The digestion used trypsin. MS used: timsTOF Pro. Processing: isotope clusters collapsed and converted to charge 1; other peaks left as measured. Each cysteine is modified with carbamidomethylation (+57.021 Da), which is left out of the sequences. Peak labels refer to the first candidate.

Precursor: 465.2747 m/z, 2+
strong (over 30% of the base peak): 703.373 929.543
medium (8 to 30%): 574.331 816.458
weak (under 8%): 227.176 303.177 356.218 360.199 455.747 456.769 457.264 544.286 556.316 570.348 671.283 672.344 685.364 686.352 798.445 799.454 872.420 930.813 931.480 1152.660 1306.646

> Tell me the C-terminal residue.
It is arginine (R).

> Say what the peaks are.
y2 303.18, y3 360.20, y4 574.33, y5 703.37, y6 816.46, b2 227.18, b3 356.22, b4 570.35, y4-18 556.32, y5-18 685.36, y5-17 686.35, y6-18 798.45, precursor 929.54, int(LEK(hib)) 457.26

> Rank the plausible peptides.
ILEK(hib)GQR
Confidence: fairly high
Not ruled out: n/a

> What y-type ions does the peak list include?
y2, y3, y4, y5 and y6.